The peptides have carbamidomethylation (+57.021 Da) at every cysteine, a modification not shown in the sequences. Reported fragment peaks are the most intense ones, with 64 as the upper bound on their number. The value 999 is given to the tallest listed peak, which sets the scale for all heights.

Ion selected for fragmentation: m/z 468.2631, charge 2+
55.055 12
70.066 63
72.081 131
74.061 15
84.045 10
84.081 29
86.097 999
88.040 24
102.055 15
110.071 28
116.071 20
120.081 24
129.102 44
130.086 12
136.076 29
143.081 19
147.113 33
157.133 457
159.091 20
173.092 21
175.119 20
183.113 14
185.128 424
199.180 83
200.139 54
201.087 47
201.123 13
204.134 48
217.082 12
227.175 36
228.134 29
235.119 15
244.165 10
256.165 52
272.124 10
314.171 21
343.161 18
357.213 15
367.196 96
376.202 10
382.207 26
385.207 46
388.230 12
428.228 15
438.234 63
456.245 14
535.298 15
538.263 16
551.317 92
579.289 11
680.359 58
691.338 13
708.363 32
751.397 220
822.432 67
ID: LAAELAYGK
Est. probability: 99%
Matched intensity: 79%
Cleavages seen: 8 of 8
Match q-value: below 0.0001
Protein match: Aspartate aminotransferase (CNAG_06088, J9W2G0)
Protein positions: 107-115
Precursor neutral mass: 934.512 Da
Residues whose order the peaks leave open: none
Ions assigned:
55.055 12 ?
70.066 63 ?
72.081 131 ?
74.061 15 ?
84.045 10 Imm-E-18
84.081 29 Imm-K-17
86.097 999 Imm-L/I
88.040 24 ?
102.055 15 Imm-E
110.071 28 ?
116.071 20 ?
120.081 24 ?
129.102 44 y1-18
130.086 12 y1-17
136.076 29 Imm-Y
143.081 19 internal AA
147.113 33 y1
157.133 457 a2
159.091 20 ?
173.092 21 internal AE-28
175.119 20 ?
183.113 14 ?
185.128 424 b2
199.180 83 ?
200.139 54 ?
201.087 47 internal AE
201.123 13 ?
204.134 48 y2
217.082 12 ?
227.175 36 ?
228.134 29 ?
235.119 15 ?
244.165 10 ?
256.165 52 b3
272.124 10 internal AAE
314.171 21 internal AEL
343.161 18 ?
357.213 15 a4
367.196 96 y3
376.202 10 y7^2
382.207 26 ?
385.207 46 b4
388.230 12 ?
428.228 15 ?
438.234 63 y4
456.245 14 ?
535.298 15 ?
538.263 16 ?
551.317 92 y5
579.289 11 ?
680.359 58 y6
691.338 13 ?
708.363 32 ?
751.397 220 y7
822.432 67 y8

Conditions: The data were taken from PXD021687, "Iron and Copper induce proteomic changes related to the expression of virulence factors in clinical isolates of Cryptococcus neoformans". Derived from Cryptococcus neoformans VNI. Recorded for this sample: strain: clinical isolate 2807 (VNI); material: cytoplasmic protein extract of yeast cells; medium: minimal medium. The digesting enzyme was trypsin. Acquisition was done on Q Exactive HF.